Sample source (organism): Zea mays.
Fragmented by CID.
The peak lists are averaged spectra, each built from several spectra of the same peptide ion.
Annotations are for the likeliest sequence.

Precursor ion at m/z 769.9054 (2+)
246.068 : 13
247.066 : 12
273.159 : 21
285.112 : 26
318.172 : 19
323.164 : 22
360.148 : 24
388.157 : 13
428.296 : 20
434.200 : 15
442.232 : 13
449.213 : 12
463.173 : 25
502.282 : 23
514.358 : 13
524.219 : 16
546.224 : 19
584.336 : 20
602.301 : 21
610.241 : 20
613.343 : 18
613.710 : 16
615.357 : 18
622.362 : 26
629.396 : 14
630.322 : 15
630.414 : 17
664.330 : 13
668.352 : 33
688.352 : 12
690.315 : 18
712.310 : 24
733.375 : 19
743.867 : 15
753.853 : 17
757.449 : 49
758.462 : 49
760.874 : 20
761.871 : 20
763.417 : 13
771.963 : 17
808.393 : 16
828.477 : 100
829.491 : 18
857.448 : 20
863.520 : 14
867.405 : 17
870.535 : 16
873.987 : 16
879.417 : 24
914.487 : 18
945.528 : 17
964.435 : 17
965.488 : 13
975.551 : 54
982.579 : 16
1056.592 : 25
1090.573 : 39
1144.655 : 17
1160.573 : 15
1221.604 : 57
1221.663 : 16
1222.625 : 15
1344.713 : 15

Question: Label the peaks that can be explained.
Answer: 514.358 (y4), 757.449 (y6), 828.477 (y7), 975.551 (y8), 1090.573 (y9), 1221.604 (y10), 318.172 (b3), 449.213 (b4), 602.301 (y10-H2O(2+)), 546.224 (b5-H2O), 760.874 (prec-H2O(2+)), 360.148 (int(IMD)), 463.173 (int(DFAE)), 829.491 (y7 iso1), 1222.625 (y10 iso1)

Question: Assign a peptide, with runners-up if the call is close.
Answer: GFIMDFAENLILR 0.99

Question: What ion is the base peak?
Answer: m/z 828.477: y7, the last 7 residues (AENLILR), charge 1+.